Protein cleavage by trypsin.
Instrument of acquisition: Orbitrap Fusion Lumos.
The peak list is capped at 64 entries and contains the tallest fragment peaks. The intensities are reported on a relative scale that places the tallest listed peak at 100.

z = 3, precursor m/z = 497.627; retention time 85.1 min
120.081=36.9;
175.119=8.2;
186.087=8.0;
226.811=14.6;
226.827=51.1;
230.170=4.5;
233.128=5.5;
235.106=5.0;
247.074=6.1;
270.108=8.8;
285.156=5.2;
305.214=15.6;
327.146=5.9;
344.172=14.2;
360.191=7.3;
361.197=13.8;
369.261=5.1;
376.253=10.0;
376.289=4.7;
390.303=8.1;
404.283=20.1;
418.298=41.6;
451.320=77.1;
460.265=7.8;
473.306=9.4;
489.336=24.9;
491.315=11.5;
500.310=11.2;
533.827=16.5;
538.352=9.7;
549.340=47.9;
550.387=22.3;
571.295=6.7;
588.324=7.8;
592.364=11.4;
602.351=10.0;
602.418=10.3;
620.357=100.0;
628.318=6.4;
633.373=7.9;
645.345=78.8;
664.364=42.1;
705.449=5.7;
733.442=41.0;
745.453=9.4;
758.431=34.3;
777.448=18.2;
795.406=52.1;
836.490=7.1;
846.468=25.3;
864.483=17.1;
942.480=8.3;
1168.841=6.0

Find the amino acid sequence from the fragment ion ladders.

Precursor record: m/z 497.627 | charge 3+ | neutral mass 1489.859 Da.

y ladder as read from the C-terminus, with water plus a proton (19.018) as the base:
y1 175.119: +156.101 = R
y2 361.197: +186.078 = W
y3 460.265: +99.068 = V
y4 588.324: +128.059 = Q
y5 645.345: +57.021 = G
y6 758.431: +113.086 = L/I
Gap from the last y ion to MH+: 732.44 = a stretch of undetermined residues

b ladder as read from the N-terminus, with a proton (1.007) as the base:
b1 404.283: +403.276 = V with the terminal +304.21
b2 491.315: +87.032 = S
b3 620.357: +129.042 = E
b4 733.442: +113.085 = L/I

Peptide matched to the spectrum: (+304.21)-VSEIIGQVWR, computed mass 1489.858 Da. The ladders do not distinguish L from I.

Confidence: 0.99
Identified fragments: 175.119 [y1], 285.156 [int GQV], 305.214 [whole tag], 344.172 [y2-NH3], 361.197 [y2], 376.289 [a1], 404.283 [b1], 460.265 [y3], 473.306 [b2-H2O], 491.315 [b2], 571.295 [y4-NH3], 588.324 [y4], 592.364 [a3], 602.351 [b3-H2O], 620.357 [b3], 628.318 [y5-NH3], 645.345 [y5], 705.449 [a4], 733.442 [b4], 758.431 [y6]